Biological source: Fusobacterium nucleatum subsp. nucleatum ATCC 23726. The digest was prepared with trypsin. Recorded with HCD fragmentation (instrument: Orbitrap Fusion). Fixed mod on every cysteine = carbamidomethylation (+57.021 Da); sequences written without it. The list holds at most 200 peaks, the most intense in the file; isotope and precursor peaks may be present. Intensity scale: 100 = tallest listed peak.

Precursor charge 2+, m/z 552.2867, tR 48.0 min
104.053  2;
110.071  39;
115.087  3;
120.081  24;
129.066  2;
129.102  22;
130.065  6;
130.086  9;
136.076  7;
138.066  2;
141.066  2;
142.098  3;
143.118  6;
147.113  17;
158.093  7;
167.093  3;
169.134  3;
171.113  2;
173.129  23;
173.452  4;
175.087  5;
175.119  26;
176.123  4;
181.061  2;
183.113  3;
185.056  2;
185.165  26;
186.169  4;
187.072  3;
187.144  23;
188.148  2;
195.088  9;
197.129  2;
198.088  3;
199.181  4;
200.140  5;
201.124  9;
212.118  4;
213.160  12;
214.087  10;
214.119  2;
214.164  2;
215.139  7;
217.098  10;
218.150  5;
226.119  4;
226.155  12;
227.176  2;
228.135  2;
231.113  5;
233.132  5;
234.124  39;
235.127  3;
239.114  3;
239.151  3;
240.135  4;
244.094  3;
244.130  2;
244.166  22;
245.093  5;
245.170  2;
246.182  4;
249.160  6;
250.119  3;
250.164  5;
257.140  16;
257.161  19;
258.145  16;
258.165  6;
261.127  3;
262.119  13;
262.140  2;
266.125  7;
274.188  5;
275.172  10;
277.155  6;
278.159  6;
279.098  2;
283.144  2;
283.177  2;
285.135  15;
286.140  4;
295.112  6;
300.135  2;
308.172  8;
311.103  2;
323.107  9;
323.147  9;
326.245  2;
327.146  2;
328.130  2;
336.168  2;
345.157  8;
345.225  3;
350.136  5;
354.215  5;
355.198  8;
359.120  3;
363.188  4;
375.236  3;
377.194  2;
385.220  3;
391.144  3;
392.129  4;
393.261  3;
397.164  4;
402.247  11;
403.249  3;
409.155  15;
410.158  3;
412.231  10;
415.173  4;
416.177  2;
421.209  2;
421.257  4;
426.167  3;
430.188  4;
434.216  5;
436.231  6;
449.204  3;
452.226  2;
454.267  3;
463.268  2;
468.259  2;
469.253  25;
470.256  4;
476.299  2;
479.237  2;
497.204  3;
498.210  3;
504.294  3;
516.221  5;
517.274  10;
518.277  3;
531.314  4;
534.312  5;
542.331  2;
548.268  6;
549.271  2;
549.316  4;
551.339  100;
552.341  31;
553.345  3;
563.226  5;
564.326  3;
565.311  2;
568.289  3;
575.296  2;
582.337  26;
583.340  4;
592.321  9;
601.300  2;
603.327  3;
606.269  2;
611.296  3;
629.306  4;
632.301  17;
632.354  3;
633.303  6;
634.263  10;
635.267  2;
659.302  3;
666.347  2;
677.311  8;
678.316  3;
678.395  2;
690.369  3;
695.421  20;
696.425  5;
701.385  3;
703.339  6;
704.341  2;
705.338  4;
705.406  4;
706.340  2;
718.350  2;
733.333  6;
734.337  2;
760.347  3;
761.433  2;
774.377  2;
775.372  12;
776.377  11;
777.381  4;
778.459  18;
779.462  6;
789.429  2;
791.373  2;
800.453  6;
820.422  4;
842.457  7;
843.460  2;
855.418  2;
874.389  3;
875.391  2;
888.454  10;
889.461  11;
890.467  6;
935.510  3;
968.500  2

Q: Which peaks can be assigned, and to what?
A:
147.113 → y1+ +K
275.172 → y2+ +Q
412.231 → y3+ +H
469.253 → y4+ +G
582.337 → y5+ +I
695.421 → y6+ +I
842.457 → y7+ +M[+15.9949]
262.119 → b2+ +NF
409.155 → b3+ +M[+15.9949]
479.237 → b8++
129.102 → y1-H2O+
130.086 → y1-NH3+
257.161 → y2-H2O+
258.145 → y2-NH3+
452.226 → y4-NH3+
565.311 → y5-NH3+
678.395 → y6-NH3+
778.459 → y7-CH4SO+
245.093 → b2-NH3+
345.157 → b3-CH4SO+
391.144 → b3-H2O+
392.129 → b3-NH3+
234.124 → a2+
308.172 → internal IGH
323.147 → internal GHQ
421.257 → internal IIGH
436.231 → internal IGHQ
104.053 → M immonium
110.071 → H immonium
120.081 → F immonium
235.127 → a2+ M+1
258.165 → y2-H2O+ M+1
410.158 → b3+ M+1
470.256 → y4+ M+1
583.340 → y5+ M+1
696.425 → y6+ M+1
779.462 → y7-CH4SO+ M+1
843.460 → y7+ M+1

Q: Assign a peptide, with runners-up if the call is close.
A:
- NFM[+15.9949]IIGHQK (very strong)

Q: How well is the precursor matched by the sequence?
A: Expected m/z 552.2870; deviation -0.5 ppm.

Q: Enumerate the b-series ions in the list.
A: b2, b3 and b8.

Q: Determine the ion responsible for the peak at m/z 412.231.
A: Identity of m/z 412.231: y3+ - the last 3 residues (HQK), charge 1+.

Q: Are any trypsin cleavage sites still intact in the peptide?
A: No.